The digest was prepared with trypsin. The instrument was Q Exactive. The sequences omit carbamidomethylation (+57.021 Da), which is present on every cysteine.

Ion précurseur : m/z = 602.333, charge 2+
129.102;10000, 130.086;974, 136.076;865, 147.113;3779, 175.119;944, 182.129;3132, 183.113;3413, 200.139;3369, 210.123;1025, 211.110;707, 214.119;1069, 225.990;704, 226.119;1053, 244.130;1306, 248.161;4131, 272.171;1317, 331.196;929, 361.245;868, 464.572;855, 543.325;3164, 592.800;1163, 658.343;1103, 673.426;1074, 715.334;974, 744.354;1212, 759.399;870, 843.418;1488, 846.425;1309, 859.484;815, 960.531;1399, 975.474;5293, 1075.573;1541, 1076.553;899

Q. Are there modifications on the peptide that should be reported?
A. None to report.

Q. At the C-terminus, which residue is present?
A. Lysine, K.

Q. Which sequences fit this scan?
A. KDTGEVNVLTK (prob. 0.99)

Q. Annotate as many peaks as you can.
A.
- y1-H2O, 129.102
- y1-NH3, 130.086
- y1, 147.113
- b2-H2O, 226.119
- b2, 244.130
- y2, 248.161
- y3, 361.245
- y6, 673.426
- b7, 744.354
- b8, 843.418
- y8, 859.484
- y9, 960.531
- y10, 1075.573

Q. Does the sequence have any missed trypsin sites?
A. 1, after K1.

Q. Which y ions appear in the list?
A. y1, y2, y3, y6, y8, y9 and y10.